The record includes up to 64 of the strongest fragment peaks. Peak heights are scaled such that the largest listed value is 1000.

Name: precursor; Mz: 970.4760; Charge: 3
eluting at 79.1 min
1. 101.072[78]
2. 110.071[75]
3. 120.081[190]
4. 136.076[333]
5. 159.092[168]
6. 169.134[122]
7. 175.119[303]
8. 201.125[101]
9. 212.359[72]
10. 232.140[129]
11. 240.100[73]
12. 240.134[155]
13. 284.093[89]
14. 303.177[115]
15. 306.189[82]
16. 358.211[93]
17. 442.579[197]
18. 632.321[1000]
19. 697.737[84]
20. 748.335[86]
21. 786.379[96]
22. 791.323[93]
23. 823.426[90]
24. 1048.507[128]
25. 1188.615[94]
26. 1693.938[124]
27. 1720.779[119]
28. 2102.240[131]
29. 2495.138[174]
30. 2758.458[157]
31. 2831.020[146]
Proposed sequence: GSIFPLFMEQIQC(cam)GGPVTVTDPQMTR (confidence 60%); alternatively another sequence or form (confidence 40%)
Neutral mass: 2908.406 Da
Annotation: y(1) 175.119; y(5) 632.321; y(9) 1048.507; b(3)-H2O 240.134; int IFP 358.211; immonium Q 101.072; immonium F 120.081

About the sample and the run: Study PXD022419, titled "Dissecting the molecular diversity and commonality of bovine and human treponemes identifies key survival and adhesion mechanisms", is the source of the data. The sample: material: cell pellet. Proteins were subjected to digestion with trypsin. For these measurements the instrument was Q Exactive.